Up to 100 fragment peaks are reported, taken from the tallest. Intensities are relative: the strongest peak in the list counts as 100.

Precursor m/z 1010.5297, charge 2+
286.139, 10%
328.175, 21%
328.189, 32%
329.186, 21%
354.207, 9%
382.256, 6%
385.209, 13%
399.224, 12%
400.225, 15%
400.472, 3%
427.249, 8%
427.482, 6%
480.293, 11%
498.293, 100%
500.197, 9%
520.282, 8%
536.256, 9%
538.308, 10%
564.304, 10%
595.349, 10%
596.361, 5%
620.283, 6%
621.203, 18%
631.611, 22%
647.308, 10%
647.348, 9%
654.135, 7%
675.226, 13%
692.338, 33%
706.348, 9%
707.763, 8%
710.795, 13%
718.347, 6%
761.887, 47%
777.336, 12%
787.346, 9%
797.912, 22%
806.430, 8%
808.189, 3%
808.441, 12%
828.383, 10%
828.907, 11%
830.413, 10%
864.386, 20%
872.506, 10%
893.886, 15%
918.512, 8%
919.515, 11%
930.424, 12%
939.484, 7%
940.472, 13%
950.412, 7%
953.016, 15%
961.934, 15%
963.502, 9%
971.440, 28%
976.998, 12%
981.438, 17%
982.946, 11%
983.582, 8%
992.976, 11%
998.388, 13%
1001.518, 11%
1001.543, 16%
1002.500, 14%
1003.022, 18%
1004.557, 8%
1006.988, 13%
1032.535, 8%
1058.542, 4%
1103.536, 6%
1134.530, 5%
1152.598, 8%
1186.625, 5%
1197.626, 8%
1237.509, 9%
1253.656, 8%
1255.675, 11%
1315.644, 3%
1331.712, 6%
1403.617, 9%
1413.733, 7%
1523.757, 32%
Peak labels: 520.282 y4 | 692.338 y6 +GD | 918.512 y8 +IL | 1152.598 y10 +AY | 1253.656 y11 +T | 761.887 y14^2 +PDG | 328.189 b3 +LVD | 427.249 b4 +V | 498.293 b5 +A | 595.349 b6 +P | 939.484 b10 | 1197.626 b12-H2O | 1001.518 precursor-H2O^2 | 286.139 int DVA | 385.209 int VDVA | 399.224 int ILGD
Proposed sequence: LVDVAPDGTAYILGDTIMR
Chance of being right: 0.65
Other contenders: LVDVAPDGTAYIIGDTIMR (0.30)
These differ only by I and L, which have the same mass.

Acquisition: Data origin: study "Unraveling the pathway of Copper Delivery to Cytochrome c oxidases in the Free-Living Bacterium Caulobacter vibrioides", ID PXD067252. The sample analysed here came from Caulobacter vibrioides NA1000. Recorded for this sample: strain: NA1000; material: whole cells. The sample was digested using trypsin. Instrument: timsTOF Pro.